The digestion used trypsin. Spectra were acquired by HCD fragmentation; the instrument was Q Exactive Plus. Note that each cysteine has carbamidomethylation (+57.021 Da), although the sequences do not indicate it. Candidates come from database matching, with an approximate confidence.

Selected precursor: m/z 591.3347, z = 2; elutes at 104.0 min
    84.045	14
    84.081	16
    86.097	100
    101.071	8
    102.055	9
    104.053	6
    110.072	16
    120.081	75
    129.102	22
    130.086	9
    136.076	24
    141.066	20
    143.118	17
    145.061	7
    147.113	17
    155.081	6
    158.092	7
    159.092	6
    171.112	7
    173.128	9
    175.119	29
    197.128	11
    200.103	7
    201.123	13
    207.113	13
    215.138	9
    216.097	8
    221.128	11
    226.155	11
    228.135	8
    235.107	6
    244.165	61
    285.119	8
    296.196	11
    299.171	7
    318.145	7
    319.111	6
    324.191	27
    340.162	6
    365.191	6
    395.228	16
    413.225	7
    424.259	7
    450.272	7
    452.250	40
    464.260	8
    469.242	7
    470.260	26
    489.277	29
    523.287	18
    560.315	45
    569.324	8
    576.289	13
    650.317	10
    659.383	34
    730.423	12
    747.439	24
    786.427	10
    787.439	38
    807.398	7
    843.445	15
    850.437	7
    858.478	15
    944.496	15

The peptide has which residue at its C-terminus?
Arginine, i.e. R.

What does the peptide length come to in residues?
The peptide is 13 residues long.

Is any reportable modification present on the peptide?
Yes. Present: cyclisation to pyroglutamate on the N-terminus.

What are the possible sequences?
(pyro)-QLVAGAVAGAVSR
Estimated confidence: firm

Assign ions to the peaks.
84.045 [a1], 86.097 [imm L/I], 101.071 [imm Q], 143.118 [internal VA-CO], 158.092 [y1-NH3], 171.112 [internal VA], 175.119 [y1], 197.128 [a2], 200.103 [internal AGA], 207.113 [b2-H2O], 228.135 [internal VAG], 296.196 [a3], 299.171 [internal VAGA], 324.191 [b3], 395.228 [b4], 452.250 [b5], 489.277 [y5], 523.287 [b6], 560.315 [y6], 659.383 [y7], 730.423 [y8], 787.439 [y9], 858.478 [y10]
Likely interfering peptide: FSTFSGSITGPLYTHR (3+), giving 235.107 [b2], 413.225 [y3], 576.289 [y4], 786.427 [y6], 843.445 [y7], 944.496 [y8]